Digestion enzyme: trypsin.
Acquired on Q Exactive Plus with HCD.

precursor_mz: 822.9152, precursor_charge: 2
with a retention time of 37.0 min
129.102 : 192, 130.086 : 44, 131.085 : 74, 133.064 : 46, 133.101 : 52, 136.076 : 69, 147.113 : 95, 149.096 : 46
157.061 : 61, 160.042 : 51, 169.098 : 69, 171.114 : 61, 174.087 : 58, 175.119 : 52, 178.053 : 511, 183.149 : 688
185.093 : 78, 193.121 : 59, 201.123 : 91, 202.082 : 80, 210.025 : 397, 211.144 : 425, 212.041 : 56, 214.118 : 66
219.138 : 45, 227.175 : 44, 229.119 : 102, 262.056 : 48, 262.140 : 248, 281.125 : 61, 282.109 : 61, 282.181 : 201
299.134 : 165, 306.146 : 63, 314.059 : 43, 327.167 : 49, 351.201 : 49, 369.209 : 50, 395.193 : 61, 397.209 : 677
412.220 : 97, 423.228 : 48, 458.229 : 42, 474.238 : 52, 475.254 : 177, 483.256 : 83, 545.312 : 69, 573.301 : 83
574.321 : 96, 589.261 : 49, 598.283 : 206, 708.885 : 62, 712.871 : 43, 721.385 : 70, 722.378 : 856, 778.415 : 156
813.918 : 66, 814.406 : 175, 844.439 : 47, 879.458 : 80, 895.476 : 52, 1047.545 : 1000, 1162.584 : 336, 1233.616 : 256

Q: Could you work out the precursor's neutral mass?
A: 1643.816 Da, the result of (m/z minus 1.00728) times 2.

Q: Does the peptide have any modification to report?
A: None.

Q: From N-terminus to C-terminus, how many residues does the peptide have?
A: Its length is 16 residues.

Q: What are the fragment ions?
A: 147.113: y1 +K, 262.140: y2 +D, 475.254: y4 +NV, 574.321: y5 +V, 721.385: y6 +F, 778.415: y7 +G, 879.458: y8 +T, 1047.545: y10 +PA, 1162.584: y11 +D, 1233.616: y12 +A, 722.378: y14 2+ +PL, 202.082: b2 +NS, 299.134: b3 +P, 412.220: b4 +L, 483.256: b5 +A, 598.283: b6 +D, 129.102: y1-H2O, 130.086: y1-NH3, 458.229: y4-NH3, 281.125: b3-H2O, 282.109: b3-NH3, 395.193: b4-NH3, 174.087: a2, 813.918: prec-H2O 2+, 814.406: prec-NH3 2+, 169.098: internal-PA, 183.149: internal-PL-CO, 185.093: internal-SP, 211.144: internal-PL, 214.118: internal-VN, 282.181: internal-PLA, 306.146: internal-TGF, 327.167: internal-PATG, 397.209: internal-PLAD, 474.238: internal-PATGF, 573.301: internal-PATGFV

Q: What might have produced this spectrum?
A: NSPLADPATGFVNVDK
Confidence in the match: confident
Other possibilities: none found

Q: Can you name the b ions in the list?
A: b2, b3, b4, b5 and b6.

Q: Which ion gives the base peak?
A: The peak at m/z 1047.545 belongs to y10, i.e. the last 10 residues (PATGFVNVDK), charge 1+.